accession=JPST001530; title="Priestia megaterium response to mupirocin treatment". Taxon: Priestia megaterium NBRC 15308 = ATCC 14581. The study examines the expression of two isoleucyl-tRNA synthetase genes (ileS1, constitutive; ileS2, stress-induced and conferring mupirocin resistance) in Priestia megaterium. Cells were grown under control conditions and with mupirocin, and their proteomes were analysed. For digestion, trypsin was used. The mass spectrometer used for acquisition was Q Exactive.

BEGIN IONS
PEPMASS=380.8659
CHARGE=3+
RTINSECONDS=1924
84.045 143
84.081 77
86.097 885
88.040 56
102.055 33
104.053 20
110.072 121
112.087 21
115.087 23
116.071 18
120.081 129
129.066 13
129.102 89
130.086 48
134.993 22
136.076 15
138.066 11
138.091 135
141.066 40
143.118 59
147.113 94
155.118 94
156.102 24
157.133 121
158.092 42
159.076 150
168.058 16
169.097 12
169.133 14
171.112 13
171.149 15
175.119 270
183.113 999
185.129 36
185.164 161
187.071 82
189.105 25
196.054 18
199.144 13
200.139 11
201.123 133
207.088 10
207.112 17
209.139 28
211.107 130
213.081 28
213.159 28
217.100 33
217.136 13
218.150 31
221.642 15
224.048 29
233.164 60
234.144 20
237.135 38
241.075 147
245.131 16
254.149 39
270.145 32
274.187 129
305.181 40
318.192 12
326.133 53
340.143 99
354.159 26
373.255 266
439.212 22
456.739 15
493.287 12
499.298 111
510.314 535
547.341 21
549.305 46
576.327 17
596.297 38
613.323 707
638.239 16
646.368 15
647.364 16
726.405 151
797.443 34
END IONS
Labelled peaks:
ion	m/z
y1	175.119
y2	274.187
y3	373.255
y4	510.314
y5	613.323
y6	726.405
y7	797.443
y8^2	456.739
y1-NH3	158.092
y4-NH3	493.287
y5-NH3	596.297
b2-H2O	211.107
b3-H2O	326.133
a1	102.055
a2	201.123
internal AI-CO	157.133
internal DA-CO	159.076
internal VV-CO	171.149
internal AI	185.129
internal DA	187.071
internal IC-CO	189.105
internal VV	199.144
internal HV-CO	209.139
internal CH-CO	213.081
internal IC	217.100
internal HV	237.135
internal CH	241.075
internal CHV	340.143
internal ICH	354.159
internal CHVV	439.212
imm E-H2O	84.045
imm L/I	86.097
imm D	88.040
imm H	110.072
imm R-NH3	112.087
Possible sequences:
#1 EVDAICHVVR 0.99
Formula: C48H81N15O15S
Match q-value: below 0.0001
From protein: Ribosome-binding ATPase YchF (ychF, A0A0B6ALM3)
Residues: 96-105
Species: Priestia megaterium
Precursor neutral mass: 1139.576 Da